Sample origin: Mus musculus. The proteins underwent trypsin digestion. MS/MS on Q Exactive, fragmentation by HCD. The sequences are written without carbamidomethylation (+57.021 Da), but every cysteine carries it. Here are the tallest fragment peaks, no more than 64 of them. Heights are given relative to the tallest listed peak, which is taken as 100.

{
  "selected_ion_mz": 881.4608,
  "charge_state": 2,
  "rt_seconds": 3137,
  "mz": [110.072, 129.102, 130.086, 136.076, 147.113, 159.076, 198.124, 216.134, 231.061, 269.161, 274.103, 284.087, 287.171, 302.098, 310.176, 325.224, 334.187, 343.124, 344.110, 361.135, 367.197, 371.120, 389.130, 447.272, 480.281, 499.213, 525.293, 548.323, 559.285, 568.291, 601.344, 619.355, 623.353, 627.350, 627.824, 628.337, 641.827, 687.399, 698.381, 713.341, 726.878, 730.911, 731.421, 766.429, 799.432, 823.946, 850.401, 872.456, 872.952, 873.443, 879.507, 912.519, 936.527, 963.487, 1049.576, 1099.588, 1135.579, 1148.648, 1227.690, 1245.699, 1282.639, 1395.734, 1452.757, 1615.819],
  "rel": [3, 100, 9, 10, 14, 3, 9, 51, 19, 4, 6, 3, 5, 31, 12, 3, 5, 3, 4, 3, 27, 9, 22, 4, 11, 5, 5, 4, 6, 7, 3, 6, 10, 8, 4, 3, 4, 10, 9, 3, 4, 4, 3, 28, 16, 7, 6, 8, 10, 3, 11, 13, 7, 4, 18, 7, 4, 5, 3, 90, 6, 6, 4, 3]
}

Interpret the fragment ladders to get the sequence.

Precursor at m/z 881.4608 and 2+, hence neutral mass 1760.907 Da.

Here is the y series, read from the C-terminus and starting from water plus a proton (19.018):
y1 147.113: +128.095 = K
y2 310.176: +163.063 = Y
y3 367.197: +57.021 = G
y4 480.281: +113.084 = L/I
y5 627.350: +147.069 = F
y6 698.381: +71.031 = A
y7 799.432: +101.051 = T
y8 912.519: +113.087 = L/I
y9 1049.576: +137.057 = H
y10 1148.648: +99.072 = V
y11 1245.699: +97.051 = P
Last y ion to MH+: 516.22 = a gap of unknown composition

Here is the b series, read from the N-terminus and starting from a proton (1.007):
b2 231.061: +230.054 = a mass that would fit D + D
b3 302.098: +71.037 = A
b4 389.130: +87.032 = S
b(n) 713.341: +324.211 = a gap of unknown composition
b(n) 850.401: +137.060 = H
b(n) 963.487: +113.086 = L/I
b(n) 1135.579: +172.092 = possibly A + T
b(n) 1282.639: +147.060 = F
b(n) 1395.734: +113.095 = L/I
b(n) 1452.757: +57.023 = G
b(n) 1615.819: +163.062 = Y
Gap from the last b ion to MH+ - H2O: 128.08 = K

From b 389.130, y 1245.699 and the neutral mass: 128.09 = K

That gives [230.054 Da]ASKPVHLTAFLGYK; these steps do not settle the rest. Any L could be I.

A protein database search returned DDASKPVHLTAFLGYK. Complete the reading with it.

230.054 Da is DD, whose residues add up to 230.054.
The peptide's calculated mass is 1760.910 Da.

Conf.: secure
Fragment matches:
ion	m/z
Imm-H	110.072
y1-H2O	129.102
y1-NH3	130.086
Imm-Y	136.076
y1	147.113
int(AS)	159.076
int(SK-H2O)	198.124
int(SK)	216.134
b2	231.061
int(ASK-H2O)	269.161
a3	274.103
b3-H2O	284.087
int(ASK)	287.171
b3	302.098
y2	310.176
int(KPV)	325.224
int(PVH)	334.187
a4	361.135
y3	367.197
b4-H2O	371.120
b4	389.130
int(PVHL)	447.272
y4	480.281
b5-H2O	499.213
y9++	525.293
b11-H2O++	559.285
b11++	568.291
int(PVHLTA)	619.355
y11++	623.353
y5	627.350
b12++	641.827
y12++	687.399
y6	698.381
b7	713.341
b14++	726.878
y13++	730.911
y14++	766.429
y7	799.432
y15++	823.946
b8	850.401
precursor-H2O++	872.456
precursor-NH3++	872.952
y8	912.519
b9	963.487
y9	1049.576
b11	1135.579
y10	1148.648
y11-H2O	1227.690
y11	1245.699
b12	1282.639
b13	1395.734
b14	1452.757
b15	1615.819